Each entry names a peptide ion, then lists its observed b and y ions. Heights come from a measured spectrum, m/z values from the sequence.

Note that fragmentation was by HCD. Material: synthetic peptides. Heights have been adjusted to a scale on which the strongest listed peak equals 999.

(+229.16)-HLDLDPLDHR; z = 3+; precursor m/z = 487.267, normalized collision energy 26
[412.229,999][b5(2+)] [319.174,899][y5(2+)] [637.342,829][y5]
[298.174,609][b3(2+)] [823.451,609][b5] [312.178,500][y2]
[595.340,390][b3] [367.229,170][b1] [427.205,160][y3]
[752.369,140][y6] [354.716,130][b4(2+)] [540.289,130][y4]
[376.688,100][y6(2+)] [480.313,90][b2] [708.424,90][b4]
[175.119,70][y1] [460.756,70][b6(2+)] [433.230,40][y7(2+)]
[574.811,40][b8(2+)] [865.453,40][y7] [156.593,20][y2(2+)]
[980.480,20][y8] [240.660,10][b2(2+)] [490.743,10][y8(2+)]
[547.285,10][y9(2+)] [1148.615,10][b8]

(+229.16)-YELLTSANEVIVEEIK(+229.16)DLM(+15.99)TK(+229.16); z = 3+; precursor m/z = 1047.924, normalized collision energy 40
[522.276,999][b2] [635.360,889][b3] [748.444,749][b4]
[376.276,500][y1] [849.492,460][b5] [1250.647,420][b9]
[393.234,310][b1] [1349.715,280][b10] [1462.799,240][b11]
[477.323,230][y2] [936.524,230][b6] [1007.561,230][b7]
[1121.604,200][b8] [1203.164,160][b17(2+)] [737.443,80][y4]
[852.470,60][y5] [1561.867,60][b12] [624.359,50][y3]
[1209.728,40][y6] [1819.953,40][b14] [661.910,30][y7(2+)]
[1690.910,30][b13] [790.952,20][y9(2+)] [946.563,20][y12(2+)]

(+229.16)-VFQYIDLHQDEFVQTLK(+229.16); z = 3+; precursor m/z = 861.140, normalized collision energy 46
[995.540,999][b6] [604.366,899][b3] [329.239,589][b1]
[767.429,529][b4] [376.276,500][y1] [476.307,440][b2]
[489.360,250][y2] [590.407,230][y3] [718.466,150][y4]
[880.513,130][b5] [1108.624,130][b7] [817.534,70][y5]
[744.888,50][b10(2+)] [964.603,30][y6] [687.374,20][b9(2+)]
[1093.646,20][y7] [809.409,10][b11(2+)] [1208.672,10][y8]

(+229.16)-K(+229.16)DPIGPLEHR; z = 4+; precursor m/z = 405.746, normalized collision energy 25
[485.310,999][b5(2+)] [351.731,480][b2(2+)] [400.258,370][b3(2+)]
[441.220,250][y3] [456.800,230][b4(2+)] [708.379,190][y6]
[554.305,180][y4] [326.182,170][y5(2+)] [312.178,160][y2]
[354.693,160][y6(2+)] [651.357,80][y5] [590.379,70][b7(2+)]
[175.119,60][y1] [459.761,30][y8(2+)] [654.900,30][b8(2+)]
[156.593,20][y2(2+)] [533.837,10][b6(2+)]

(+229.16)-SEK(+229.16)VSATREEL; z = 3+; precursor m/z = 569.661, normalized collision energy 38
[581.348,999][b7(2+)] [530.824,959][b6(2+)] [451.789,779][b4(2+)]
[495.305,669][b5(2+)] [718.373,490][y6] [402.255,460][b3(2+)]
[805.405,460][y7] [446.245,450][b2] [631.369,450][y9(2+)]
[132.102,430][y1] [317.202,330][b1] [695.891,240][y10(2+)]
[904.473,240][y8] [647.336,170][y5]

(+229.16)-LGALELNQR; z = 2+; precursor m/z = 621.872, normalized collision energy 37
[713.440,999][b5] [900.490,659][y8] [175.119,519][y1]
[471.313,480][b3] [584.397,420][b4] [530.305,390][y4]
[343.254,350][b1] [826.524,270][b6] [940.567,210][b7]
[400.276,190][b2] [772.431,110][y6] [303.178,90][y2]
[659.347,80][y5] [417.220,70][y3]

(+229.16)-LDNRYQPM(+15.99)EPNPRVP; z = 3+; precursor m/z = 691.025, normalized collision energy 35
[458.281,999][b2] [679.389,809][y6] [802.390,285][b11(2+)]
[807.396,285][y13(2+)] [468.293,238][y4] [510.277,238][b6(2+)]
[696.843,238][b9(2+)] [116.071,143][y1] [364.716,143][b4(2+)]
[808.431,143][y7] [343.254,95][b1] [526.763,95][y9(2+)]
[891.489,95][b5] [1052.519,95][y9] [215.139,48][y2]
[572.324,48][b3] [632.321,48][b8(2+)]